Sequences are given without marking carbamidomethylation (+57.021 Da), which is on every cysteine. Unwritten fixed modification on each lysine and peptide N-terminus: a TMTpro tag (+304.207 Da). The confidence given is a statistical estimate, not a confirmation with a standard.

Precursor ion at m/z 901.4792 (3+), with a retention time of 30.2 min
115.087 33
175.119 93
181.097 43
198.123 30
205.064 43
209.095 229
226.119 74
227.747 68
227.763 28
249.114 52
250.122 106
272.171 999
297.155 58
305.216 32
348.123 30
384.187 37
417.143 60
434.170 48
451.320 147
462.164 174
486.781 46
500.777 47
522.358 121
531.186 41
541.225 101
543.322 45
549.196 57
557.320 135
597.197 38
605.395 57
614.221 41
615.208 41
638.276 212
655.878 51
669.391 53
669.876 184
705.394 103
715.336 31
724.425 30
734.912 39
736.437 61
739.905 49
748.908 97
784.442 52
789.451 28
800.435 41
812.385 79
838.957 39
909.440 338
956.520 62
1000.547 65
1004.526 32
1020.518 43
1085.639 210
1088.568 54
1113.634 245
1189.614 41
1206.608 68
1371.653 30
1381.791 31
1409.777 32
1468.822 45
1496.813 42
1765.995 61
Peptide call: RPEAGGGALPQASPTVPPPGSSDPR (good)
Mods: only the fixed ones
Precursor error: +1.8 ppm
Explained intensity: 57%
Precursor neutral mass: 2701.416 Da
Order not fixed by the main ion series: R1-A8, P10-Q11, P14-V16, P19-D23
Assignments: y2 272.17; y9 909.44; b9 1113.63; a9 1085.64; b11^2 669.88; b9^2 557.32; b12^2 705.39; internal-PPGSSD 541.23; b13^2 748.91; y1 175.12; y8 812.39; internal-PQ 226.12; y12 1206.61; b8 1000.55; internal-PQA 297.16; b13-H2O^2 739.91; b8^2 500.78; a13 1468.82; b13 1496.81; b15-H2O^2 838.96; internal-PQAS 384.19; b12 1409.78; cleaved tag 305.22; y7 715.34; a12 1381.79; internal-PQ-CO 198.12

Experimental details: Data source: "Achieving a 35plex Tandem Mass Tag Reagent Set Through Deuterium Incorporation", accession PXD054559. This one is from Homo sapiens. The sample: material: cells. Protease: trypsin. The fragments were produced by HCD.